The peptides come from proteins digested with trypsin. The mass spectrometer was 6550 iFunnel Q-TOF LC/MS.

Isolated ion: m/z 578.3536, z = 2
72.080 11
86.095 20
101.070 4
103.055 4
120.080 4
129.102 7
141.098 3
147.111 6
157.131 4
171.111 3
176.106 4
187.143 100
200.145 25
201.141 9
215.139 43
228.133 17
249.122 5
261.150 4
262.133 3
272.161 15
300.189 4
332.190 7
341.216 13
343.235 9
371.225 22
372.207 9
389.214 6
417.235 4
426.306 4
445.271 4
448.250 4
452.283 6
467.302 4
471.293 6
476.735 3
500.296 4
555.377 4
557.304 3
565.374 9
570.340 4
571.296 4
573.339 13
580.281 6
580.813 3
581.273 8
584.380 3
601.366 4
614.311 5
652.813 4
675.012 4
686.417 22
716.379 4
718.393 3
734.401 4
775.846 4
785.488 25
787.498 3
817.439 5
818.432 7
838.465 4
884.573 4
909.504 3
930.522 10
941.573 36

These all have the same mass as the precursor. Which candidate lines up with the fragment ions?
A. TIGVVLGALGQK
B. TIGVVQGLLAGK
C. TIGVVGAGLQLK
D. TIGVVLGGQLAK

Answer: A
Totals of matched b and y ions: 12 for A, 9 for B, 9 for C and 10 for D.

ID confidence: 99%
Matched peaks: {"187.143": "a2", "215.139": "b2", "941.573": "y10", "785.488": "y8", "686.417": "y7", "371.225": "b4", "86.095": "Imm-L/I", "272.161": "b3", "341.216": "internal VLGA", "573.339": "y6", "72.080": "Imm-V", "565.374": "b6-H2O", "343.235": "a4", "332.190": "y3", "129.102": "y1-H2O", "147.111": "y1", "471.293": "y10^2+", "452.283": "b5-H2O", "101.070": "Imm-Q", "884.573": "y9", "445.271": "y4", "171.111": "internal IG"}